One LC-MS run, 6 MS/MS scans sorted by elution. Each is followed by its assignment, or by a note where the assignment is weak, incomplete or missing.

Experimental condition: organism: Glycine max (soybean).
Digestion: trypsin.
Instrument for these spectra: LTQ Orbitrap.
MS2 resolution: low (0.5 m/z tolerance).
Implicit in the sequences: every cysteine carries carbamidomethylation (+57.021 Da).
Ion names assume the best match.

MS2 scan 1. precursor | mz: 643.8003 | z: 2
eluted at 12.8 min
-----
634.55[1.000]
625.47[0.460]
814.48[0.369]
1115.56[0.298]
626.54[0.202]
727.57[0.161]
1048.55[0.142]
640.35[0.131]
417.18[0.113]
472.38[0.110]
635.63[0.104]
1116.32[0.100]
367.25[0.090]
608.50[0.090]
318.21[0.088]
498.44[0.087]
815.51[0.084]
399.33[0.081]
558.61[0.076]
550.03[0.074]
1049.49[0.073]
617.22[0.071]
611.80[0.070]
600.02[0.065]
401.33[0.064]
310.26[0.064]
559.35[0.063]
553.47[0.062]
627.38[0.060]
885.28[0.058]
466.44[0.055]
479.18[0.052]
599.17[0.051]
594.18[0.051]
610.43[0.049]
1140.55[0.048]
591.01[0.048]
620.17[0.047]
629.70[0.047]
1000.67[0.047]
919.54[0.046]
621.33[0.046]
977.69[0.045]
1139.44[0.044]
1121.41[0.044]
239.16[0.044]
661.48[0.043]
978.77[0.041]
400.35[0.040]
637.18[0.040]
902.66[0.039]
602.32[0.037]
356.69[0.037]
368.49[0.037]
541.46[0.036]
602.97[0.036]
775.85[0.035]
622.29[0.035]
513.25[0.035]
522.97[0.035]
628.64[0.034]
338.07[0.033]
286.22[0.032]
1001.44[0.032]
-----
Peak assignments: no ion series assigned
Ranking: unidentified

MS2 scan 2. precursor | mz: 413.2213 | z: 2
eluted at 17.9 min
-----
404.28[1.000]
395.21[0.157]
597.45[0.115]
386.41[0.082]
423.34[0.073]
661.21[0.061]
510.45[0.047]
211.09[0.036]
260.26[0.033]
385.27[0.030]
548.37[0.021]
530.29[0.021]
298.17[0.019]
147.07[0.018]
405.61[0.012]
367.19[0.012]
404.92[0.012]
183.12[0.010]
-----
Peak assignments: 260.26 (y2), 423.34 (y3), 510.45 (y4), 597.45 (y5), 211.09 (b2-H2O), 298.17 (b3-H2O), 385.27 (b4-H2O), 548.37 (b5-H2O), 661.21 (b6-H2O), 404.28 (p-H2O++)
Ranking: {"EVSSYLK": 0.95}
Mods: none
Chemical formula: C37H60N8O13
Bond coverage: 4 of 6
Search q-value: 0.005

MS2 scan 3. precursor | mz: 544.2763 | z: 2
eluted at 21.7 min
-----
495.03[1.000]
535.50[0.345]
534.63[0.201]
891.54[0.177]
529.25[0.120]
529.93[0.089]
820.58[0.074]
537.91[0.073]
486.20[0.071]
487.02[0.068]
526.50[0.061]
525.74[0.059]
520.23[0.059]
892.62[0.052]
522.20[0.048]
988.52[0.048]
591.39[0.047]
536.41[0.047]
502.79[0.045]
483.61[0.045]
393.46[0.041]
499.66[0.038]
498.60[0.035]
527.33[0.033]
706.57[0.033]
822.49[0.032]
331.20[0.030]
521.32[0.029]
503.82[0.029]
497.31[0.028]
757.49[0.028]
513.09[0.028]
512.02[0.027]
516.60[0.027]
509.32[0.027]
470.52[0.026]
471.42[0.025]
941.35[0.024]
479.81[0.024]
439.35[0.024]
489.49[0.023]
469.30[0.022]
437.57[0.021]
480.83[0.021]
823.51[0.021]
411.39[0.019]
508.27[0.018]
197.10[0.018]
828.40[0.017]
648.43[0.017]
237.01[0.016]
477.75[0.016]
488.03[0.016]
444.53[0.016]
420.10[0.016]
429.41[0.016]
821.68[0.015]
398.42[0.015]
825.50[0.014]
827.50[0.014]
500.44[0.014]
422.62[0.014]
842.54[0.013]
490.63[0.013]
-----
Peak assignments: 331.20 (y3), 591.39 (y5), 706.57 (y6), 820.58 (y7), 891.54 (y8), 988.52 (y9), 495.03 (y9++), 497.31 (b5), 757.49 (b7), 828.40 (b8), 469.30 (a5), 535.50 (p-H2O++), 821.68 (y7 iso1), 892.62 (y8 iso1)
Ranking: {"VPANDMEALK": 0.99}
Mods: none
Chemical formula: C46H78N12O16S
Bond coverage: 7 of 9
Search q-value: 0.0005

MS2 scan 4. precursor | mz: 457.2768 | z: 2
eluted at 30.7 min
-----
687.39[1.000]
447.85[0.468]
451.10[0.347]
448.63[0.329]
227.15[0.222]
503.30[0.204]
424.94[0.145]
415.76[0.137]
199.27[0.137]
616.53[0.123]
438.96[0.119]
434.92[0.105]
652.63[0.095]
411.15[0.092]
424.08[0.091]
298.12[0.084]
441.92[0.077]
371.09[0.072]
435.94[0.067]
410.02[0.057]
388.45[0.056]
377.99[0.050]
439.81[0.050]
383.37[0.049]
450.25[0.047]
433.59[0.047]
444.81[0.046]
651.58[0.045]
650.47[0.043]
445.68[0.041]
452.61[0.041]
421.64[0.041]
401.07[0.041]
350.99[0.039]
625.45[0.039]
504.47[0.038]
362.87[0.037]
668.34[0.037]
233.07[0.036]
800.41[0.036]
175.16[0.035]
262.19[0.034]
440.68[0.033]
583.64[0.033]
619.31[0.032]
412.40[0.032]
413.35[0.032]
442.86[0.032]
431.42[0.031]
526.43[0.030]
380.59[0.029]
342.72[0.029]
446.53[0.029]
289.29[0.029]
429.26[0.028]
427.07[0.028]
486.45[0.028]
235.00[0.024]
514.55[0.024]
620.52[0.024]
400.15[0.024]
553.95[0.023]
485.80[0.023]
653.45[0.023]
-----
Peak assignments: 175.16 (y1), 289.29 (y2), 503.30 (y4), 616.53 (y5), 687.39 (y6), 800.41 (y7), 227.15 (b2), 298.12 (b3), 411.15 (b4), 526.43 (b5), 625.45 (b6), 199.27 (a2), 447.85 (p-H2O++), 504.47 (y4 iso1)
Ranking: {"ILALDVNR": 0.99}
Mods: none
Chemical formula: C40H72N12O12
Bond coverage: 7 of 7
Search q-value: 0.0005

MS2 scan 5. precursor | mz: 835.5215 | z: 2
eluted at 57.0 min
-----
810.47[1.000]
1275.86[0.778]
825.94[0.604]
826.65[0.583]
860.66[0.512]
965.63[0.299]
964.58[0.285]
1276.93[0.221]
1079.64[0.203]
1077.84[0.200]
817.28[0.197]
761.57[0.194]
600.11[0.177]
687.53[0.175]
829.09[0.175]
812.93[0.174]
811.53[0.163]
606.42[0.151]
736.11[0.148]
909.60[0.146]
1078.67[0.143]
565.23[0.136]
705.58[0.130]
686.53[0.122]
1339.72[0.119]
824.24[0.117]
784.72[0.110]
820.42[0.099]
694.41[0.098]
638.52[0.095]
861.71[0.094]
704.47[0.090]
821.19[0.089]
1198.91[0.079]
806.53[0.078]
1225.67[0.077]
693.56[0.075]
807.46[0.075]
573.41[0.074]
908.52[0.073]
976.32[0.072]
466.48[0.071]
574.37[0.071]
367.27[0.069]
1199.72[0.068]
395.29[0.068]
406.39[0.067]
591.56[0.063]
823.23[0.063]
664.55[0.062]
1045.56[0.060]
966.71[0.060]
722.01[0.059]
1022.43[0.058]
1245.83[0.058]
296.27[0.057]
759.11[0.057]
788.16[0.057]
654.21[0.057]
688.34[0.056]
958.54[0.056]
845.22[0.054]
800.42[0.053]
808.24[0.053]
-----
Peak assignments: 810.47 (y7), 909.60 (y8), 1079.64 (y10), 1275.86 (y12), 638.52 (y12++), 296.27 (b3), 395.29 (b4), 591.56 (b6), 761.57 (b8), 860.66 (b9), 573.41 (b6-H2O), 367.27 (a4), 826.65 (p-H2O++), 811.53 (y7 iso1), 861.71 (b9 iso1), 1276.93 (y12 iso1)
Ranking: {"VPVVPVGLVPPSIQIR": 0.90}
Mods: none
Chemical formula: C79H136N20O19
Bond coverage: 5 of 15
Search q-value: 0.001

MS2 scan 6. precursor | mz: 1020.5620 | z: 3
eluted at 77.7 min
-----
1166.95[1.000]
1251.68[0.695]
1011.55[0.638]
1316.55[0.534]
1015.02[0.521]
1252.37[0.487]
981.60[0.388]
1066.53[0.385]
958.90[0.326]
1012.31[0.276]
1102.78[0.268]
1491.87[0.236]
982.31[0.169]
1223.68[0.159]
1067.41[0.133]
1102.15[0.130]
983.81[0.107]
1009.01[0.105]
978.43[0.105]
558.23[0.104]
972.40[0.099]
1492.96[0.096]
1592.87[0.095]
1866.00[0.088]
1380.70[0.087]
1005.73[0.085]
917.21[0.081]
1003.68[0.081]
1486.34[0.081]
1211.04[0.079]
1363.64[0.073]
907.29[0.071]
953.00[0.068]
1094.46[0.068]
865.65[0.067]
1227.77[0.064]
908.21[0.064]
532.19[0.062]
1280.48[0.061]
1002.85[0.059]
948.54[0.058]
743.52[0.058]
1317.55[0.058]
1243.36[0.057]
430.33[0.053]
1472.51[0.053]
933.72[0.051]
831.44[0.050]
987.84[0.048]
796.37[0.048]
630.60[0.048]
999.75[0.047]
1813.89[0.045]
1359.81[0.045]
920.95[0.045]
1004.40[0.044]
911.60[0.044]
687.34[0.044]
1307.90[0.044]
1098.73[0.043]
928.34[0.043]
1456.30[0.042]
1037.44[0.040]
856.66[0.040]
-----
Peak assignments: 917.21 (y19++), 981.60 (y20++), 1066.53 (y22++), 1102.15 (y23++), 1166.95 (y24++), 1223.68 (y25++), 1251.68 (y26++), 1316.55 (y27++), 958.90 (y29+++), 987.84 (y30+++), 558.23 (b5), 928.34 (b9), 1098.73 (b11), 1227.77 (b12), 1280.48 (b13-H2O), 1380.70 (y28++ or b28++)
Ranking: {"VSNQEGLEAAVEATAALLNNAVKPVIVGGPK": 0.90}
Mods: none
Chemical formula: C134H227N37O44
Bond coverage: 10 of 30
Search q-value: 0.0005